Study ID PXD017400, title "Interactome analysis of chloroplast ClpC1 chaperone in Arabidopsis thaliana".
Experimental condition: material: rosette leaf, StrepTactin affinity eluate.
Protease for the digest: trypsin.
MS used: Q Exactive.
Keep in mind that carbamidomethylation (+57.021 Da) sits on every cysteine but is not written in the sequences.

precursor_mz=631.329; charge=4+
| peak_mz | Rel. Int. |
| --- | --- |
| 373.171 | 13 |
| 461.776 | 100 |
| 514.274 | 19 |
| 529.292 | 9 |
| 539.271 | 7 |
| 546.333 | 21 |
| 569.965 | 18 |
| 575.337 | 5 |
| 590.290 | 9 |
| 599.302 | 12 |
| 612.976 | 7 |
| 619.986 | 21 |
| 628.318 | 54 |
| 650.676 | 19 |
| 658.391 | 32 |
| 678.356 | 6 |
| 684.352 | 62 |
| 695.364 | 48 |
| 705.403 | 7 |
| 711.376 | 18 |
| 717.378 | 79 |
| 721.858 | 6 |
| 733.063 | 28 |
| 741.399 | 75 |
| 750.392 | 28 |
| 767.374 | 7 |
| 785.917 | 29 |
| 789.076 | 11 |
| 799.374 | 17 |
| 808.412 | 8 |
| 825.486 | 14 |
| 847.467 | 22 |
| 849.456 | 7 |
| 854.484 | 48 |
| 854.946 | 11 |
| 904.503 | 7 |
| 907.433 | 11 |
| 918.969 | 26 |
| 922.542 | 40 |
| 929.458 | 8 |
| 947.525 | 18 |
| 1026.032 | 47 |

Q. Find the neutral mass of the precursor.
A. 2521.287 Da = 4 × (m/z − 1.00728).

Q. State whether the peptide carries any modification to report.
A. Negative.

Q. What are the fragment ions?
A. 373.171 -> b4+ | 514.274 -> y4+ | 569.965 -> y15+++ | 612.976 -> y16+++ | 628.318 -> y5+ | 650.676 -> y17+++ | 684.352 -> y18+++ | 717.378 -> y19+++ | 721.858 -> y13++ | 741.399 -> y6+ | 750.392 -> y20+++ | 785.917 -> y14++ | 854.484 -> y7+ | 918.969 -> y16++ | 1026.032 -> y18++

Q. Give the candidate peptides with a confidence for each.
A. TGDVVTIEHKEDGSSLLINHTTR [99%]